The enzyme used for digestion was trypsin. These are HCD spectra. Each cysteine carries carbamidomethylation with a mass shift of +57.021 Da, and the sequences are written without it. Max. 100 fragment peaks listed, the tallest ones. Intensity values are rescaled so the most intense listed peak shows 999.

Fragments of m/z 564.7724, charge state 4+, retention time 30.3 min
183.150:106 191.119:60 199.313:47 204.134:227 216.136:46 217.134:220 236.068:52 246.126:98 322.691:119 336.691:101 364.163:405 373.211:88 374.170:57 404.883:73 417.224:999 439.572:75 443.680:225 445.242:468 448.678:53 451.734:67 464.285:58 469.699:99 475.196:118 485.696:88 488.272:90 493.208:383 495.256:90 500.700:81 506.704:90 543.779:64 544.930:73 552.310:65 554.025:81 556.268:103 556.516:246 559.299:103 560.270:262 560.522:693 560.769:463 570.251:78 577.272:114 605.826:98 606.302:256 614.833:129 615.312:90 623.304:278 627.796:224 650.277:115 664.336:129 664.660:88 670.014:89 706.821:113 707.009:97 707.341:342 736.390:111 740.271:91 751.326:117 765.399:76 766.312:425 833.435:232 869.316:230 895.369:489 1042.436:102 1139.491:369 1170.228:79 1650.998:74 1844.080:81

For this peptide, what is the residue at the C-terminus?
Lysine [K].

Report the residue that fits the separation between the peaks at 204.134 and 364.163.
The gap comes to 160.029. The residue that fits is cysteine (C) with carbamidomethylation, residue mass 160.031.

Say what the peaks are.
204.134: y(2) +GK
364.163: y(3) +C
493.208: y(4) +E
606.302: y(5) +I
766.312: y(6) +C
895.369: y(7) +E
1042.436: y(8) +F
1139.491: y(9) +P
570.251: y(9)++
707.009: y(17)+++
336.691: b(5)++
451.734: b(7)++ +TE
495.256: b(8)++ +S
559.299: b(9)++ +K
475.196: y(4)-H2O
560.270: parent-H2O++++
560.522: parent-NH3++++
374.170: internal-PFE
560.769: parent-NH3++++ 13C

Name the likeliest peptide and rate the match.
HQRIHTESKPFECIECGK
ID confidence: 0.99

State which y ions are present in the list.
y2, y3, y4, y5, y6, y7, y8, y9 and y17.